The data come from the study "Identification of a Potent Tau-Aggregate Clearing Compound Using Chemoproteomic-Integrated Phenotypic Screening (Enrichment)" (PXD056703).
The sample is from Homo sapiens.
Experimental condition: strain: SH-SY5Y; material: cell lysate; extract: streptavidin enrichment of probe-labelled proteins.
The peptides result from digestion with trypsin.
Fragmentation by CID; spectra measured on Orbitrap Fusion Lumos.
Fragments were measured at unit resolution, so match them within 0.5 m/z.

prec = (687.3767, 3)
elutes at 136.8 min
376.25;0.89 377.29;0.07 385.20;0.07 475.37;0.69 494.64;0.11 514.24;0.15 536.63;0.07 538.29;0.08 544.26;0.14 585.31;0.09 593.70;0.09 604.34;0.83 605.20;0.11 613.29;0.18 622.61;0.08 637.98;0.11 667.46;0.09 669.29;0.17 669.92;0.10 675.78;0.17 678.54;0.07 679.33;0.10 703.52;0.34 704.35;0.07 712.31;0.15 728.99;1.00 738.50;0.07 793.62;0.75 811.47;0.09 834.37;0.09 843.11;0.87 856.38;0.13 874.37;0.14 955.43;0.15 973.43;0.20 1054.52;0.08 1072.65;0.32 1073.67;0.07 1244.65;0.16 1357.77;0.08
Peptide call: MSINAEEVVVGDLVEVK(+229.16) (0.99)
Formula: C87[13C]4H155N20[15N]O30S
Calculated mass: 2059.1074 Da
Precursor mass error: +0.4 ppm
Explained intensity: 81%
Backbone bonds with an ion: 8 of 16
Taxon: Homo sapiens
Peak labels: 376.25 (y(1)+ +K(+229.16)) | 475.37 (y(2)+ +V) | 604.34 (y(3)+ +E) | 703.52 (y(4)+ +V) | 544.26 (y(8)++) | 593.70 (y(9)++ +V) | 874.37 (b(8)+) | 973.43 (b(9)+ +V) | 1072.65 (b(10)+ +V) | 536.63 (b(10)++) | 1244.65 (b(12)+ +GD) | 622.61 (b(12)++) | 1357.77 (b(13)+ +L) | 679.33 (b(13)++) | 728.99 (b(14)++ +V) | 793.62 (b(15)++ +E) | 843.11 (b(16)++ +V) | 955.43 (b(9)-H2O+) | 1054.52 (b(10)-H2O+) | 585.31 (y(9)-NH3++ or y(9)-H2O++) | 834.37 (b(16)-H2O++ or b(16)-NH3++) | 377.29 (y(1)+ iso1) | 605.20 (y(3)+ iso1) | 704.35 (y(4)+ iso1) | 1073.67 (b(10)+ iso1)